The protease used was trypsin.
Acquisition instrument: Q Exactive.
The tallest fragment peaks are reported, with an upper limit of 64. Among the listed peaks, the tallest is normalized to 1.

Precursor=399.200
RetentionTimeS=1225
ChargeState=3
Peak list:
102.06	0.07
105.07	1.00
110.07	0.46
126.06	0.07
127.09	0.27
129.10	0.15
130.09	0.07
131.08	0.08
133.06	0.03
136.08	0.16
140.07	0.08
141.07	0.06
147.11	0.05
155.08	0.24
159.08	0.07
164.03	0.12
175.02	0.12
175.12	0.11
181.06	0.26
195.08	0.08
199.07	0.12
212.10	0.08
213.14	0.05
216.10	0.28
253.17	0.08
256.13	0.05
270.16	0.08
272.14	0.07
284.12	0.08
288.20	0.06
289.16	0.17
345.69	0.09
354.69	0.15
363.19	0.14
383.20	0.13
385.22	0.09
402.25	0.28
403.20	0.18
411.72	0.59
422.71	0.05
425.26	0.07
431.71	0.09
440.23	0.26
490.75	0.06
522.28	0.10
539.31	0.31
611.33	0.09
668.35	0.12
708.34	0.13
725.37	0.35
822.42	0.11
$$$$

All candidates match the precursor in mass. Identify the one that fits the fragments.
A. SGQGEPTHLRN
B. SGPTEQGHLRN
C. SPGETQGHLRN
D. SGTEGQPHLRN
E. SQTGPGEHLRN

Choice E (SQTGPGEHLRN).

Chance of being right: 99%
Marked peaks: 133.06 y1, 289.16 y2, 402.25 y3, 539.31 y4, 270.16 y4^2, 668.35 y5, 725.37 y6, 363.19 y6^2, 822.42 y7, 411.72 y7^2, 440.23 y8^2, 490.75 y9^2, 216.10 b2, 272.14 y2-NH3, 385.22 y3-NH3, 522.28 y4-NH3, 708.34 y6-NH3, 403.20 y7-NH3^2, 431.71 y8-NH3^2, 199.07 b2-NH3, 127.09 GP-CO internal, 131.08 TG-CO internal, 141.07 TG-H2O internal, 155.08 GP internal, 159.08 TG internal, 212.10 GPG internal, 256.13 TGP internal, 284.12 PGE internal, 102.06 E immonium, 110.07 H immonium